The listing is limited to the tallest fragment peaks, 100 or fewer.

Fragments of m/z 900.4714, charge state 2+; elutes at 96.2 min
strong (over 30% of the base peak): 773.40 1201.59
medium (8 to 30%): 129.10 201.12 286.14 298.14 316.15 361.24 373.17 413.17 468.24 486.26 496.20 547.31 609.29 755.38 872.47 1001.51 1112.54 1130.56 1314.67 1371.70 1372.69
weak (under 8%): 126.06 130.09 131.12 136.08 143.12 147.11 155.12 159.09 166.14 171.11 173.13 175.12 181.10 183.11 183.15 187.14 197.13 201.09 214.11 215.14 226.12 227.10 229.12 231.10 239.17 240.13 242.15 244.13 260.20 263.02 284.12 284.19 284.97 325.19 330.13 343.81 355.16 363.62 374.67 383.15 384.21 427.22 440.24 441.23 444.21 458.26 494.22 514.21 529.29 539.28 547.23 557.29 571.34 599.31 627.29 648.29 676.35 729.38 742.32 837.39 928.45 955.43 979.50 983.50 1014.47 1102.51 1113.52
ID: not identified
Precursor neutral mass: 1798.928 Da

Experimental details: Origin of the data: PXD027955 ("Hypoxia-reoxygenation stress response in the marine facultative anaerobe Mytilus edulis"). The sample was sourced from Mytilus edulis. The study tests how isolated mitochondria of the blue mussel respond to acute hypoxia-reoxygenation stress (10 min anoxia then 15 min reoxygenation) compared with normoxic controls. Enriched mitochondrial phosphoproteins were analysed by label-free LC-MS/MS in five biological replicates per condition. Conditions of this sample: material: digestive gland mitochondria; extract: phosphoprotein enrichment; treatment: hypoxia-reoxygenation (10 min anoxia, 15 min reoxygenation). Digestion enzyme: trypsin. The instrument in this experiment was Q Exactive.